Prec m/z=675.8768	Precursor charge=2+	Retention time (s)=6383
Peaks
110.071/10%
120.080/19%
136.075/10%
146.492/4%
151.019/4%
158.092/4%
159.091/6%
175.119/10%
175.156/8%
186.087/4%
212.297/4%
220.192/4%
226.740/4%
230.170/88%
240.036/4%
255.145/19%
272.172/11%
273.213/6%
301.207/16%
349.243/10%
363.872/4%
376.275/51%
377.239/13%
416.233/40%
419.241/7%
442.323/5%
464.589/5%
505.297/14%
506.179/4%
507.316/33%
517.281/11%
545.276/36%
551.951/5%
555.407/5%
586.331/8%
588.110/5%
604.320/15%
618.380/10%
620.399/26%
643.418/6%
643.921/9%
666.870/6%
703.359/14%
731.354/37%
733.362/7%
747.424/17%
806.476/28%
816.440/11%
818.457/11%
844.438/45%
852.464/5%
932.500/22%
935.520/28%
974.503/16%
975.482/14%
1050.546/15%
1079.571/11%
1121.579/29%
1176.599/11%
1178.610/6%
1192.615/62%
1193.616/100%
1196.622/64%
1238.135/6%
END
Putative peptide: [+229.1629]-ADEWLMK[+229.1629], probability 85%
Mods: a TMT 6/10/11-plex tag on the N-terminus and a TMT 6/10/11-plex tag on K7 | Formula: C56[13C]8H101N11[15N]2O16S | Monoisotopic mass: 1349.7419 Da | Share of listed intensity explained: 46% | Bonds covered: 6 of 6 | Neutral mass: 1349.739 Da | Order taken from the database: none
Marked peaks: 159.091 (immonium W) | 230.170 (cleaved tag) | 273.213 (a1) | 301.207 (b1) | 376.275 (y1) | 416.233 (b2) | 507.316 (y2) | 517.281 (a3) | 545.276 (b3) | 620.399 (y3) | 666.870 (parent-H2O^2+) | 703.359 (a4) | 731.354 (b4) | 806.476 (y4) | 816.440 (a5) | 844.438 (b5) | 935.520 (y5) | 975.482 (b6) | 1050.546 (y6)

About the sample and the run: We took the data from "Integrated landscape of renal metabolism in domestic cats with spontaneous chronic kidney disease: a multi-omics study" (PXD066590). The sample material stems from Felis catus. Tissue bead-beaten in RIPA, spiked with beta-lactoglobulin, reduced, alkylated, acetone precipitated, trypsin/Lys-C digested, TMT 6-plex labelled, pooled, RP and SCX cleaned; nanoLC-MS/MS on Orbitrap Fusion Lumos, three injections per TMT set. Conditions of this sample: material: kidney medulla. The sample was digested using trypsin. The mass spectrometer used for acquisition was Orbitrap Fusion Lumos.